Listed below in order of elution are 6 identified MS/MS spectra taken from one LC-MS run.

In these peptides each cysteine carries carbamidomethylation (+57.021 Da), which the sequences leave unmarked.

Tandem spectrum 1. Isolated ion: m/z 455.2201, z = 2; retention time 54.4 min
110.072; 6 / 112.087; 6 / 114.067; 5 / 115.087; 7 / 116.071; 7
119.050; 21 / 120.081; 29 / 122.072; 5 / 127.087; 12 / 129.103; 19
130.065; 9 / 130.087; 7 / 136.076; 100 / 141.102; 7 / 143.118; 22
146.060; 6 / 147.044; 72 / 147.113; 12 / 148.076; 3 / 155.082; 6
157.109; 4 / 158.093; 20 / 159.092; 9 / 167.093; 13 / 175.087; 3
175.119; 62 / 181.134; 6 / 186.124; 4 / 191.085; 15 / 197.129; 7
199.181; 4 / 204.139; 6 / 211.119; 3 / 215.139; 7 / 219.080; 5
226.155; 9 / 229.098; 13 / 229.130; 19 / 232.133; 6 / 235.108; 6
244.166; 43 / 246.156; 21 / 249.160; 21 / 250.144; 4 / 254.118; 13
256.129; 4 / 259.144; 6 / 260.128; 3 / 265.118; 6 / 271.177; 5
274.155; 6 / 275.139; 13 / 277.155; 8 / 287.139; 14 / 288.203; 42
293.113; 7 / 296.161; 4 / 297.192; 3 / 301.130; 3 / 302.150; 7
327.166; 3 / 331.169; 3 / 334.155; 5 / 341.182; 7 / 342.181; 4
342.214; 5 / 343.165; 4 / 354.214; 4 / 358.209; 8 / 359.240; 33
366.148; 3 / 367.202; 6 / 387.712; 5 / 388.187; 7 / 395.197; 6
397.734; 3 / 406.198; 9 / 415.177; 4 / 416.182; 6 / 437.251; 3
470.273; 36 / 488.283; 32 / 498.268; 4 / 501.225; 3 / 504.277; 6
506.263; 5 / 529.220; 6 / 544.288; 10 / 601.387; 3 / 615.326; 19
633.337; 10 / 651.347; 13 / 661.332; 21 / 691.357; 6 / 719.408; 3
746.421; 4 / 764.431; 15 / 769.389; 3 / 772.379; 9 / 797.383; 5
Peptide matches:
1. M[+15.9949]AFWNPK, 0.90
Modified residues: oxidation on M1; Calculated monoisotopic mass: 908.4215 Da; Intensity explained: 17%; Cleavages seen: 5 of 6
Peaks accounted for: 147.113 y(1) | 244.166 y(2) | 358.209 y(3) | 544.288 y(4) | 691.357 y(5) | 219.080 b(2) | 366.148 b(3) | 129.103 y(1)-H2O | 130.087 y(1)-NH3 | 226.155 y(2)-H2O | 341.182 y(3)-NH3 | 155.082 b(2)-CH4SO | 302.150 b(3)-CH4SO | 191.085 a(2) | 120.081 imm F | 159.092 imm W

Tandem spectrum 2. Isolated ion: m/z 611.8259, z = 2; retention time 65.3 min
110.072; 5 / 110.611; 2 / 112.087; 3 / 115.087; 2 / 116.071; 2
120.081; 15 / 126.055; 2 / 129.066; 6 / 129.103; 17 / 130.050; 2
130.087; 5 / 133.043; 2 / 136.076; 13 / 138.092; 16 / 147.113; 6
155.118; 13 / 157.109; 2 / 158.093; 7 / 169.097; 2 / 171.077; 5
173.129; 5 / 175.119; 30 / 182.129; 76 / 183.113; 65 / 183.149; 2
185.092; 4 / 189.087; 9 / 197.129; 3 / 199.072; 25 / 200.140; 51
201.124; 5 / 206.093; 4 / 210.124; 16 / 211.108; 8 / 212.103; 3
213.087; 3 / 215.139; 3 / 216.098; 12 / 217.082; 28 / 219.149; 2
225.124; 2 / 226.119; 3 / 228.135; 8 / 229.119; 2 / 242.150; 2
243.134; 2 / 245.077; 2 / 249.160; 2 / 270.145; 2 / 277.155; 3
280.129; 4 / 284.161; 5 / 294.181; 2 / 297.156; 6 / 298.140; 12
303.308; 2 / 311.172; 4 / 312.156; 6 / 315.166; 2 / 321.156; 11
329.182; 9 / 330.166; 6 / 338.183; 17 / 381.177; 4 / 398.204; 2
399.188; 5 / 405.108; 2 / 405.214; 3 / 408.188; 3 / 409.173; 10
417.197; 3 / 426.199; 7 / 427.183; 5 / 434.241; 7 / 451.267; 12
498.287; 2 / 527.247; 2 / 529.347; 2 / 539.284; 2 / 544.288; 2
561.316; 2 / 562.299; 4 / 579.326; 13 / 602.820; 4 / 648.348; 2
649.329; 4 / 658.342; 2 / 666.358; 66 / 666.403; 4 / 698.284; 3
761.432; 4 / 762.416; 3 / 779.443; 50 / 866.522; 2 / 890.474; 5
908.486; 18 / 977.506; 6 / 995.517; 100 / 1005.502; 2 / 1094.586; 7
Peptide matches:
1. QVSELSQLYR, 0.99
Modified residues: none; Calculated monoisotopic mass: 1221.6354 Da; Intensity explained: 72%; Cleavages seen: 9 of 9; Organism: Mus musculus
Peaks accounted for: 175.119 y(1) | 338.183 y(2) | 451.267 y(3) | 579.326 y(4) | 666.358 y(5) | 779.443 y(6) | 908.486 y(7) | 995.517 y(8) | 1094.586 y(9) | 228.135 b(2) | 315.166 b(3) | 157.109 y(1)-H2O | 158.093 y(1)-NH3 | 321.156 y(2)-NH3 | 434.241 y(3)-NH3 | 561.316 y(4)-H2O | 562.299 y(4)-NH3 | 648.348 y(5)-H2O | 649.329 y(5)-NH3 | 761.432 y(6)-H2O | 762.416 y(6)-NH3 | 890.474 y(7)-H2O | 977.506 y(8)-H2O | 210.124 b(2)-H2O | 211.108 b(2)-NH3 | 297.156 b(3)-H2O | 298.140 b(3)-NH3 | 426.199 b(4)-H2O | 427.183 b(4)-NH3 | 539.284 b(5)-H2O | 200.140 a(2) | 602.820 p-H2O²⁺ | 173.129 int(LS-CO) | 183.113 int(LS-H2O) | 189.087 int(SE-CO) | 199.072 int(SE-H2O) | 201.124 int(LS) | 215.139 int(EL-CO) | 216.098 int(SQ) | 217.082 int(SE) | 225.124 int(EL-H2O) | 242.150 int(QL) | 243.134 int(EL) | 249.160 int(LY-CO) | 277.155 int(LY) | 311.172 int(LSQ-H2O) | 312.156 int(SEL-H2O) | 329.182 int(LSQ) | 330.166 int(SEL) | 405.214 int(QLY) | 417.197 int(SELS) | 112.087 imm R-NH3 | 136.076 imm Y

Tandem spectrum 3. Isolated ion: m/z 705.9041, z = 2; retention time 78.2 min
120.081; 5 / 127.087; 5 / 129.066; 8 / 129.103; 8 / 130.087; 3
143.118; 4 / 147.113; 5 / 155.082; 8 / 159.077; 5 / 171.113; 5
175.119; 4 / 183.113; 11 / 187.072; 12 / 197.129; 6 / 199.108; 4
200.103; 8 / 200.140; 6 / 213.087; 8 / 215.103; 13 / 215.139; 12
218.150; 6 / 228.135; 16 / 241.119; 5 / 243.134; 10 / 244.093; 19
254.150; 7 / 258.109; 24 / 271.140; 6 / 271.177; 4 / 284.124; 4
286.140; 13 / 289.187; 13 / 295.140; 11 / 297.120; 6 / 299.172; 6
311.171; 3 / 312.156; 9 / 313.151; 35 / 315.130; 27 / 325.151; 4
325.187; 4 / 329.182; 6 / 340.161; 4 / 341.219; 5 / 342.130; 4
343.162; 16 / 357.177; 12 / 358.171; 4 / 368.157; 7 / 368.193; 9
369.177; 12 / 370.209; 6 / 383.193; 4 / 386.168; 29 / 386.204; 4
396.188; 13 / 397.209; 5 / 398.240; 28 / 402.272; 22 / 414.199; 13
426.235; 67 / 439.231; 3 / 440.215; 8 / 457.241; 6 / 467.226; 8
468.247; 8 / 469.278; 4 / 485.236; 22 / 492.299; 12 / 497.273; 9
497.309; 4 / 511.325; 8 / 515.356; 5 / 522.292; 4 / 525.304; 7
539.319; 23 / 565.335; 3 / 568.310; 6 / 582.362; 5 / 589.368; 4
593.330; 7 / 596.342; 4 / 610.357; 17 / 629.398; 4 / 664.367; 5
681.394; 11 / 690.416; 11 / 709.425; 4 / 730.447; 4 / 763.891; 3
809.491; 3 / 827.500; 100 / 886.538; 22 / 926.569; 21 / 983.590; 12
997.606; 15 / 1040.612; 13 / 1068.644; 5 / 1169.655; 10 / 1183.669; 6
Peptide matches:
1. GAVDAAVPTNIIAAK, 0.99
Modified residues: none; Calculated monoisotopic mass: 1409.7878 Da; Intensity explained: 52%; Cleavages seen: 13 of 14; Organism: Mus musculus
Peaks accounted for: 147.113 y(1) | 218.150 y(2) | 289.187 y(3) | 402.272 y(4) | 515.356 y(5) | 629.398 y(6) | 730.447 y(7) | 827.500 y(8) | 926.569 y(9) | 997.606 y(10) | 1068.644 y(11) | 1183.669 y(12) | 129.066 b(2) | 228.135 b(3) | 343.162 b(4) | 414.199 b(5) | 485.236 b(6) | 129.103 y(1)-H2O | 130.087 y(1)-NH3 | 271.177 y(3)-H2O | 809.491 y(8)-H2O | 325.151 b(4)-H2O | 396.188 b(5)-H2O | 467.226 b(6)-H2O | 200.140 a(3) | 386.204 a(5) | 457.241 a(6) | 258.109 int(DAA) | 286.140 int(AVD) | 295.140 int(PTN-H2O) | 311.171 int(TNI-H2O) | 313.151 int(PTN) | 329.182 int(TNI) | 341.219 int(NII) | 357.177 int(AVDA) | 426.235 int(PTNI) | 539.319 int(PTNII) | 610.357 int(PTNIIA)
Likely co-fragmented peptide: LEEGPPVTTVLTR [z=2] - 175.119 y(1) | 243.134 b(2) | 589.368 y(5) | 690.416 y(6) | 886.538 y(8) | 983.590 y(9) | 1040.612 y(10) | 1169.655 y(11)

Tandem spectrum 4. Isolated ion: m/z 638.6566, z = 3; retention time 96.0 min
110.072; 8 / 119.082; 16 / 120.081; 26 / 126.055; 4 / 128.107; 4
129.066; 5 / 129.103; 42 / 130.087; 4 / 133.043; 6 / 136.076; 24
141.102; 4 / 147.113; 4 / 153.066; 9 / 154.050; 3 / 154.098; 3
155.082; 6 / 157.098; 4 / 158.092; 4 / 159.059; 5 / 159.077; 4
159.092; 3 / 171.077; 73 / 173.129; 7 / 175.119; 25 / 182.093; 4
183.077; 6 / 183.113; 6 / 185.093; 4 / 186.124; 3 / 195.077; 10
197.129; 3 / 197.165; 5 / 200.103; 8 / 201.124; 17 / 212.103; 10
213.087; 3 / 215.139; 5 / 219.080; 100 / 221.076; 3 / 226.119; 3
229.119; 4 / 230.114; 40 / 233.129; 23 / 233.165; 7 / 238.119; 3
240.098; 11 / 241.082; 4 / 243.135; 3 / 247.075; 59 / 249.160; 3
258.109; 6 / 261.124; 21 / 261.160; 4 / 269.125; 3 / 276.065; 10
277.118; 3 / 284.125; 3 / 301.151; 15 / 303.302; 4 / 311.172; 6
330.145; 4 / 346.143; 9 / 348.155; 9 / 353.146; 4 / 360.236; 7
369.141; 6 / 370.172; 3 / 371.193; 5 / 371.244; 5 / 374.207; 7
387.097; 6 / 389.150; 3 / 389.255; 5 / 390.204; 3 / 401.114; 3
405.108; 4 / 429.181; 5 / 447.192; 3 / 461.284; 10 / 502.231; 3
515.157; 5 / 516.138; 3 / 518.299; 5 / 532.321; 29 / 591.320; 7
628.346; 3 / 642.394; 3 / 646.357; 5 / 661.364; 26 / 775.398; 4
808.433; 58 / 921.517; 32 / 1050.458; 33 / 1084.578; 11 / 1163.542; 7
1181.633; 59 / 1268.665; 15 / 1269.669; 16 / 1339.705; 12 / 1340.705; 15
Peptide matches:
1. DMVTQASPYLFEATGKR, 0.99
Modified residues: none; Calculated monoisotopic mass: 1912.9353 Da; Intensity explained: 64%; Cleavages seen: 14 of 16; Organism: Mus musculus
Peaks accounted for: 175.119 y(1) | 360.236 y(3) | 461.284 y(4) | 532.321 y(5) | 661.364 y(6) | 808.433 y(7) | 921.517 y(8) | 1084.578 y(9) | 1181.633 y(10) | 591.320 y(10)²⁺ | 1268.665 y(11) | 1339.705 y(12) | 247.075 b(2) | 346.143 b(3) | 447.192 b(4) | 158.092 y(1)-NH3 | 429.181 b(4)-H2O | 219.080 a(2) | 157.098 int(SP-CO) | 159.077 int(AS) | 173.129 int(VT-CO) | 183.113 int(VT-H2O) | 185.093 int(SP) | 186.124 int(GK) | 200.103 int(QA) | 201.124 int(VT) | 212.103 int(TQ-H2O) | 230.114 int(TQ) | 233.129 int(PY-CO) | 233.165 int(LF-CO) | 261.124 int(PY) | 261.160 int(LF) | 277.118 int(FE) | 301.151 int(TQA) | 330.145 int(SPY-H2O) | 348.155 int(SPY) | 374.207 int(PYL) | 390.204 int(LFE) | 120.081 imm F | 136.076 imm Y | 1269.669 y(11) iso1 | 1340.705 y(12) iso1

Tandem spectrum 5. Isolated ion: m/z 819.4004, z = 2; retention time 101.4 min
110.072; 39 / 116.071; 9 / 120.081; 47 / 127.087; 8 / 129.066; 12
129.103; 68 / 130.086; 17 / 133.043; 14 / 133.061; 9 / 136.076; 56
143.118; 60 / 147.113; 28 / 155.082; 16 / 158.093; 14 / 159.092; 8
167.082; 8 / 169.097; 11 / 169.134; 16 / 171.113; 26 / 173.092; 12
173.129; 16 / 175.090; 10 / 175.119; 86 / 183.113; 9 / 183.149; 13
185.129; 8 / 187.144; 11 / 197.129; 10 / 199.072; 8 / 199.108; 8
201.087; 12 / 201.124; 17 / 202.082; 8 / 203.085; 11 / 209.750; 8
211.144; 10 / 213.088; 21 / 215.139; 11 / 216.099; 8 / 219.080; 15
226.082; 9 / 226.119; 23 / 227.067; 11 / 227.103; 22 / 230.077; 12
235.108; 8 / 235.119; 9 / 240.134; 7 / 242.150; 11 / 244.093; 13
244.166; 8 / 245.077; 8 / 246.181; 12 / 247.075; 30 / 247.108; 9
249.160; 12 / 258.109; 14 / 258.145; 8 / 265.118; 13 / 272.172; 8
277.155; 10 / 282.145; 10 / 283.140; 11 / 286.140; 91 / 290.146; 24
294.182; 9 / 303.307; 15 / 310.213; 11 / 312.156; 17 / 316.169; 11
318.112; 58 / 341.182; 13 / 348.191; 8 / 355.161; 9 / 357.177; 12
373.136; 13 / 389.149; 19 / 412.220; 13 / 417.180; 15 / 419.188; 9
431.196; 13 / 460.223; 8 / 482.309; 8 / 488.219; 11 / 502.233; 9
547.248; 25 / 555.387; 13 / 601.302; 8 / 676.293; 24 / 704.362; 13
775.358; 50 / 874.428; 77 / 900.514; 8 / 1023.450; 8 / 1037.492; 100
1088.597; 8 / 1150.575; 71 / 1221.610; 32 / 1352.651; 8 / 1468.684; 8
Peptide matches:
1. AVDMALYVVEQEDR, 0.99
Modified residues: none; Calculated monoisotopic mass: 1636.7767 Da; Intensity explained: 55%; Cleavages seen: 12 of 13; Organism: Mus musculus
Peaks accounted for: 175.119 y(1) | 290.146 y(2) | 419.188 y(3) | 547.248 y(4) | 676.293 y(5) | 775.358 y(6) | 874.428 y(7) | 1037.492 y(8) | 1150.575 y(9) | 1221.610 y(10) | 1352.651 y(11) | 171.113 b(2) | 286.140 b(3) | 417.180 b(4) | 488.219 b(5) | 601.302 b(6) | 158.093 y(1)-NH3 | 143.118 a(2) | 258.145 a(3) | 460.223 a(5) | 175.090 int(MA-CO) | 185.129 int(AL) | 203.085 int(MA) | 219.080 int(DM-CO) | 227.067 int(ED-H2O) | 245.077 int(ED) | 247.075 int(DM) | 249.160 int(LY-CO) | 258.109 int(EQ) | 277.155 int(LY) | 316.169 int(MAL) | 318.112 int(DMA) | 348.191 int(ALY) | 357.177 int(VEQ) | 373.136 int(QED) | 431.196 int(DMAL) | 136.076 imm Y

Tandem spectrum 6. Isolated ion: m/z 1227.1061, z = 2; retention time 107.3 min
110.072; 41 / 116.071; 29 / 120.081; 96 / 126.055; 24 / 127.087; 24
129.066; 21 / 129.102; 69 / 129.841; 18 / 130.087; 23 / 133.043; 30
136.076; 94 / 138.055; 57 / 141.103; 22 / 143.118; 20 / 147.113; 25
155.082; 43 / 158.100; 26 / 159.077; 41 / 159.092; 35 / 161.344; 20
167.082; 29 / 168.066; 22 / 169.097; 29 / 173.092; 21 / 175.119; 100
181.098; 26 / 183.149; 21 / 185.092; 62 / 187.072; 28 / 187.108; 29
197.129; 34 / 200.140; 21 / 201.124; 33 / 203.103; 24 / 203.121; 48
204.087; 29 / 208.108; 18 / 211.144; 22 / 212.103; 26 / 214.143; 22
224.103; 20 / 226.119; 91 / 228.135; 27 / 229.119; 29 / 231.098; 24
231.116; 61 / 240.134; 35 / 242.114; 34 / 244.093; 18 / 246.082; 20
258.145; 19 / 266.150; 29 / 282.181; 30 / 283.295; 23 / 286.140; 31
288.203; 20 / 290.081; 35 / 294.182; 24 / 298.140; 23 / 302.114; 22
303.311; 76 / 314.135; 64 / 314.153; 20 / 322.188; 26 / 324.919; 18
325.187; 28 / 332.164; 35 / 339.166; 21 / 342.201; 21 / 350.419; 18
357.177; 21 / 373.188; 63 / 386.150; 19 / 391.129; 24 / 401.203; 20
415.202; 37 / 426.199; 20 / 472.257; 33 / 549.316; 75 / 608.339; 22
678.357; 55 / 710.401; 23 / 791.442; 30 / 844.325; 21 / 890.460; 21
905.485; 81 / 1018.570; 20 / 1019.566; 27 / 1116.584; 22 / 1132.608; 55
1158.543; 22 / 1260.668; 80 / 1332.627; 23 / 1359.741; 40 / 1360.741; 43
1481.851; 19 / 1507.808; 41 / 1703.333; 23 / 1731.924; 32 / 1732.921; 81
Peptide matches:
1. MVTTECPQFVQNINIENLFR, 0.99
Modified residues: only the fixed ones; Calculated monoisotopic mass: 2452.1879 Da; Intensity explained: 33%; Cleavages seen: 13 of 19; Organism: Mus musculus
Peaks accounted for: 175.119 y(1) | 322.188 y(2) | 549.316 y(4) | 678.357 y(5) | 791.442 y(6) | 905.485 y(7) | 1018.570 y(8) | 1132.608 y(9) | 1260.668 y(10) | 1359.741 y(11) | 1731.924 y(14) | 231.116 b(2) | 332.164 b(3) | 314.153 b(3)-H2O | 415.202 b(4)-H2O | 203.121 a(2) | 339.166 int(NIE-H2O) | 357.177 int(NIE) | 373.188 int(PQF) | 386.150 int(CPQ) | 391.129 int(TEC) | 472.257 int(PQFV) | 120.081 imm F | 133.043 imm C(cam) | 1360.741 y(11) iso1

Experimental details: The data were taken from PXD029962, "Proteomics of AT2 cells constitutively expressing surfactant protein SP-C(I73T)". Organism: Mus musculus. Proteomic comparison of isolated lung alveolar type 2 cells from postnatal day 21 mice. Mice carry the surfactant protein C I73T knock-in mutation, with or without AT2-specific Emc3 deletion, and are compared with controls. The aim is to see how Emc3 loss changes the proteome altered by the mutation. The sample: strain: C57BL/6J; material: isolated lung alveolar type 2 cells; genotype: Sftpc I73T knock-in with Emc3 deletion in AT2 cells (I73T/CreERT;Emc3 flox/flox). Digested with trypsin. Setup: Q Exactive HF, HCD.